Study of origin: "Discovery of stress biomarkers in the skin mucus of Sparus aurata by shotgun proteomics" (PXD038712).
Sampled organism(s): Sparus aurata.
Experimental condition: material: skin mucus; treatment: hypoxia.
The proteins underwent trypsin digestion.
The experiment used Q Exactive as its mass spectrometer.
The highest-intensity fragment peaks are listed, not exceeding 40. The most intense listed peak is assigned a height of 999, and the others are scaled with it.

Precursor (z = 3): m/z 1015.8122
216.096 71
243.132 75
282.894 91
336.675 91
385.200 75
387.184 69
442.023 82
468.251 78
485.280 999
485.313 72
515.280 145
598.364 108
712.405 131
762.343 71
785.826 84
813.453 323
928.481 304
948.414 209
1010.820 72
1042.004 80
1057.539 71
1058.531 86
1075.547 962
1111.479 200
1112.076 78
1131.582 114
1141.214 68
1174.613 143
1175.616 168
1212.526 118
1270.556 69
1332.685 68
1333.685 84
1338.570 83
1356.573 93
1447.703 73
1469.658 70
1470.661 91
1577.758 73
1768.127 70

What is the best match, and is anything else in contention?
KGETVSC[Carbamidomethyl]WYTGSLEDGTVFDTNIPAAAR
Estimated confidence: very strong

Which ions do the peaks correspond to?
216.096 int(TN); 243.132 int(LE); 387.184 int(GETV); 468.251 y5-NH3; 485.280 y5; 515.280 b5; 598.364 y6; 712.405 y7; 762.343 b7; 813.453 y8; 928.481 y9; 948.414 b8; 1057.539 y10-H2O; 1075.547 y10; 1111.479 b9; 1174.613 y11; 1175.616 y11 M+1; 1212.526 b10; 1332.685 y13; 1333.685 y13 M+1; 1338.570 b12-H2O; 1356.573 b12; 1447.703 y14; 1469.658 b13; 1470.661 b13 M+1

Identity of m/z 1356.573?
The ion b12 accounts for m/z 1356.573: the first 12 residues (KGETVSCWYTGS), charge 1+.

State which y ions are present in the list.
y5, y6, y7, y8, y9, y10, y11, y13 and y14.

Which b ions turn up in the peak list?
b5, b7, b8, b9, b10, b12 and b13.